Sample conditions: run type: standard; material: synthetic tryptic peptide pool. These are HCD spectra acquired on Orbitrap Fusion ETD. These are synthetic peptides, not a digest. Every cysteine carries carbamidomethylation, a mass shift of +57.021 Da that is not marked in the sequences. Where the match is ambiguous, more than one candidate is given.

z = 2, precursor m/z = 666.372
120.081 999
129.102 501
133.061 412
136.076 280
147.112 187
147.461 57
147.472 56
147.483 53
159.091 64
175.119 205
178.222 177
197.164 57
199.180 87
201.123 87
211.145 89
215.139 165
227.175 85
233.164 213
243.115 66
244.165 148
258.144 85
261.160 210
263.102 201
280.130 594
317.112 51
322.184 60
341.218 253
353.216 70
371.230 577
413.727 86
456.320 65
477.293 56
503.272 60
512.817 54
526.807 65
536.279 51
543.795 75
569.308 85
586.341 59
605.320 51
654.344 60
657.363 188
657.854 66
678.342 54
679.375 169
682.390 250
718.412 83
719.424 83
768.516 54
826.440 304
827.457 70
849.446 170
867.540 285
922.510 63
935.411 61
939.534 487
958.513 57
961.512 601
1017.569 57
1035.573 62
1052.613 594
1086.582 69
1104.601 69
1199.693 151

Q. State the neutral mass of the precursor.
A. Subtract 1.00728 from the m/z and multiply the result by 2: 1330.729 Da.

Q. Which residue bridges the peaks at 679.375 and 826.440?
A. A residue mass of 147.068, that of phenylalanine (F), matches the observed gap of 147.065.

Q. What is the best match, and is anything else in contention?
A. KEIPPNFLLFN
Estimated confidence: 0.99
Close rivals: none found

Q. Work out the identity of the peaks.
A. 120.08 imm. F, 133.06 y1, 199.18 int. LL-CO, 211.15 int. IP, 227.18 int. LL, 233.16 int. FL-CO, 258.14 b2, 261.16 int. FL, 263.10 y2-NH3, 280.13 y2, 353.22 b3-H2O, 371.23 b3, 413.73 b7²⁺, 526.81 b9²⁺, 569.31 int. PPNFL, 657.36 parent-H2O²⁺, 657.85 parent-NH3²⁺, 679.38 b6, 682.39 int. PPNFLL, 826.44 b7, 827.46 b7 M+1, 922.51 b8-NH3, 939.53 b8, 961.51 y8, 1035.57 b9-NH3, 1052.61 b9, 1199.69 b10

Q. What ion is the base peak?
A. For m/z 120.081, the assignment is imm. F: the immonium ion of phenylalanine.